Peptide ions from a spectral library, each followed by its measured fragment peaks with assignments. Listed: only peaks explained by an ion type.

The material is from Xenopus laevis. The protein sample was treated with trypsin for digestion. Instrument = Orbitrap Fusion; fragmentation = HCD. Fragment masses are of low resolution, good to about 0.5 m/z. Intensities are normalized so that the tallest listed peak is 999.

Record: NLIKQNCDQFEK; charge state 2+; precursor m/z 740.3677
BEGIN PEAKS
* 120.21 = 65 Imm-F
* 129.09 = 667 y1-H2O
* 147.17 = 291 y1
* 200.12 = 999 a2
* 228.17 = 999 b2
* 258.13 = 192 y2-H2O
* 276.16 = 163 y2
* 324.14 = 72 b3-NH3
* 341.17 = 398 b3
* 423.17 = 173 y3
* 534.21 = 82 y4-NH3
* 551.30 = 159 y4
* 570.41 = 354 y9++
* 597.43 = 82 b5
* 626.94 = 229 y10++
* 666.20 = 142 y5
* 769.27 = 89 y6
* 866.32 = 75 y7-NH3
* 883.29 = 318 y7
* 884.33 = 136 y7 isotope
* 929.40 = 92 b8
* 993.38 = 200 y8-H2O
* 994.35 = 383 y8-NH3
* 995.35 = 198 y8-NH3 isotope
* 1011.39 = 415 y8
* 1012.36 = 290 y8 isotope
* 1057.55 = 68 b9
* 1121.52 = 62 y9-H2O
* 1122.46 = 66 y9-NH3
* 1123.40 = 56 y9-NH3 isotope
* 1139.49 = 719 y9
* 1140.47 = 519 y9 isotope
* 1252.56 = 239 y10
* 1253.53 = 199 y10 isotope
END PEAKS
Certainty: confident

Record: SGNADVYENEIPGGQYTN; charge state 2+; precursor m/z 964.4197
BEGIN PEAKS
* 133.12 = 44 y1
* 136.06 = 73 Imm-Y
* 217.06 = 40 y2-NH3
* 234.07 = 170 y2
* 259.12 = 50 b3
* 312.22 = 45 b4-H2O
* 330.11 = 41 b4
* 397.18 = 84 y3
* 427.07 = 100 b5-H2O
* 445.25 = 79 b5
* 526.26 = 53 b6-H2O
* 527.12 = 61 b6-NH3
* 544.18 = 117 b6
* 621.29 = 33 y6-H2O
* 690.19 = 32 b7-NH3
* 718.18 = 109 y7-H2O
* 719.22 = 194 y7-NH3
* 736.24 = 999 y7
* 737.22 = 359 y7 isotope
* 818.21 = 33 b8-H2O
* 836.32 = 46 b8
* 849.30 = 65 y8
* 933.33 = 38 b9-NH3
* 950.41 = 40 b9
* 1061.40 = 44 b10-H2O
* 1062.32 = 65 b10-NH3
* 1063.40 = 43 b10-NH3 isotope
* 1079.34 = 171 b10
* 1080.39 = 67 b10 isotope
* 1174.58 = 73 b11-H2O
* 1192.45 = 70 b11
* 1193.55 = 46 b11 isotope
END PEAKS
Certainty: confident